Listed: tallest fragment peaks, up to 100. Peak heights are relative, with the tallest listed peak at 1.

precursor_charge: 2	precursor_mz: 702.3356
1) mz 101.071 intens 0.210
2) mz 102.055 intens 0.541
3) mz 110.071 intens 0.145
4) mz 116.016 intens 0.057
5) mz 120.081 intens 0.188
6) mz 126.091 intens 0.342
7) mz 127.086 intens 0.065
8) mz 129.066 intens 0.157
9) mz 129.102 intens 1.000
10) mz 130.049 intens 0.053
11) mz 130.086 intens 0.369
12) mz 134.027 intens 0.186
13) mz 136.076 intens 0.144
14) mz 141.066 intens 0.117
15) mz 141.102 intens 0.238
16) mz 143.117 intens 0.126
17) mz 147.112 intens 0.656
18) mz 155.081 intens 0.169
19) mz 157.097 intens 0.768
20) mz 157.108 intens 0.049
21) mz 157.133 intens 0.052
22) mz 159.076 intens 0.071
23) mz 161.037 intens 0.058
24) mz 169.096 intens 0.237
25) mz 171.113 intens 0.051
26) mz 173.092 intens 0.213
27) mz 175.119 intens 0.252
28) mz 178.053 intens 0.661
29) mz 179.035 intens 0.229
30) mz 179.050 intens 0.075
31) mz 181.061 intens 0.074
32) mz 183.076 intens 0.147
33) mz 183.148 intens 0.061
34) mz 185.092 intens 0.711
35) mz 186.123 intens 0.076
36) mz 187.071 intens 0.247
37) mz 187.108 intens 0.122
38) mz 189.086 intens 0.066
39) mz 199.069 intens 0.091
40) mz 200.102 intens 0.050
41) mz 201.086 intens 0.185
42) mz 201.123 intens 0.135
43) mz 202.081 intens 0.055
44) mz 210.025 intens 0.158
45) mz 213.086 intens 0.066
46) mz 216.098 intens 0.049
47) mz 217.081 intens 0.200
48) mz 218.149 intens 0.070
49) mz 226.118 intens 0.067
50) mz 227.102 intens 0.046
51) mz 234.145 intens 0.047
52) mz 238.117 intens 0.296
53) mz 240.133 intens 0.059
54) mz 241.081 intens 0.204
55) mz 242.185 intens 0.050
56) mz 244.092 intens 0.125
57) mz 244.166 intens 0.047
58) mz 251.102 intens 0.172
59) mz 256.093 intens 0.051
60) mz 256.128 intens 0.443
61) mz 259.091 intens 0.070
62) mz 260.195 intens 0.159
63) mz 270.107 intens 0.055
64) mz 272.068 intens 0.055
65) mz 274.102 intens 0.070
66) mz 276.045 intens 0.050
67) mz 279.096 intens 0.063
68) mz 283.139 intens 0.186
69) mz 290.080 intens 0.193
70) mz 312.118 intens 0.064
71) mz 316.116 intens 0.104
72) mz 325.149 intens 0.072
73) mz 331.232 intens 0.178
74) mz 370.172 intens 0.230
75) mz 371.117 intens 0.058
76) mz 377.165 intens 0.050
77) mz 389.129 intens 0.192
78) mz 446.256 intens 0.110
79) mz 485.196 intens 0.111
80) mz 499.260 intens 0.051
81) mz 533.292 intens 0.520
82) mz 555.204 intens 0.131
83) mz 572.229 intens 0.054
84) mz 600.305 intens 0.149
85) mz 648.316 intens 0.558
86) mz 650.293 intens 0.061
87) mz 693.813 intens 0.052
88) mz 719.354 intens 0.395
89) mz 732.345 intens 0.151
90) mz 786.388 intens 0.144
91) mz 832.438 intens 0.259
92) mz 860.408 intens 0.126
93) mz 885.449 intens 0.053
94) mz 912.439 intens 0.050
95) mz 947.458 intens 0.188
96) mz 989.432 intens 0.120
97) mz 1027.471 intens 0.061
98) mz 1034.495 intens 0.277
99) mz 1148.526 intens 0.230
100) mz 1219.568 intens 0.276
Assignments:
- 147.112: y1
- 260.195: y2
- 331.232: y3
- 446.256: y4
- 533.292: y5
- 648.316: y6
- 719.354: y7
- 832.438: y8
- 947.458: y9
- 1034.495: y10
- 1148.526: y11
- 1219.568: y12
- 185.092: b2
- 256.128: b3
- 370.172: b4
- 572.229: b6
- 129.102: y1-H2O
- 130.086: y1-NH3
- 242.185: y2-H2O
- 238.117: b3-H2O
- 555.204: b6-NH3
- 157.097: a2
- 693.813: parent-NH3++
- 256.093: AN(+0.98)S-H2O internal
- 274.102: AN(+0.98)S internal
- 283.139: PAN internal
- 389.129: AN(+0.98)SD internal
- 485.196: PANSD internal
Possible peptides:
* SPANSDLAN(+0.98)SDALK: 99%
Mods: deamidation on N9
Molecular formula: C57H94N16O25
Monoisotopic mass: 1402.6576 Da
Error: -0.7 ppm
Share of listed intensity explained: 48%
Bond coverage: 12 of 13
Source protein: Dynamin-1 (DNM1, Q05193)
Residues: 175-188
Measured neutral mass: 1402.657 Da

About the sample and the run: The sample analysed here came from Homo sapiens. Method used for fragmentation: HCD.